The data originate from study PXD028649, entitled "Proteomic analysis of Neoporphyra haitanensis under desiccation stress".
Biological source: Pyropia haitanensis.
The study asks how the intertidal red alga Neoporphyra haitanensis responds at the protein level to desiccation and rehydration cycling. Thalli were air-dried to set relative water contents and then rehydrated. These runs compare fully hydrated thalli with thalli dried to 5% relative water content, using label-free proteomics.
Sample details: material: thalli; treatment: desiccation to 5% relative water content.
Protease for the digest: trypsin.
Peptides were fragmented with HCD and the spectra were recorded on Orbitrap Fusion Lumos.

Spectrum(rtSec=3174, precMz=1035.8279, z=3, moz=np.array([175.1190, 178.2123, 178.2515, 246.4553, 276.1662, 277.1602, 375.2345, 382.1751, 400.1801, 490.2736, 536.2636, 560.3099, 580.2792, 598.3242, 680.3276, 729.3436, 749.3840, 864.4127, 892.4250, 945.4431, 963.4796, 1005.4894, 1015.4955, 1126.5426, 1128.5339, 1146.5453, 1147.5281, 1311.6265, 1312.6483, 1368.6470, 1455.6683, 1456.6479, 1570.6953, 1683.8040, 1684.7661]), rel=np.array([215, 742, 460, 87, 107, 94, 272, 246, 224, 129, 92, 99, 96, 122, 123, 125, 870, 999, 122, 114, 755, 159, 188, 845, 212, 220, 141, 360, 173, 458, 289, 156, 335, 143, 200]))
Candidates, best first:
* AGSTTPVTTAQMYLLDSGGQYVDGTTDVTR - 0.90
Mods: none
Molecular formula: C131H209N35O50S
Calculated mass: 3104.4608 Da
Cleavages seen: 14 of 29
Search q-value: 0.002
Measured neutral mass: 3104.462 Da
Order taken from the database: A1-Q11, Y13-L14, G19-Q20, G24-D27
Marked peaks: 864.41 y8 | 749.38 y7 | 1126.54 y10 | 963.48 y9 | 1368.65 y13 | 1311.63 y12 | 1570.70 y15 | 1455.67 y14 | 375.23 y3 | 400.18 b5-H2O | 1146.55 b12 | 175.12 y1 | 1128.53 b12-H2O | 1015.50 b11 | 1683.80 y16 | 598.32 PVTTAQ internal | 276.17 y2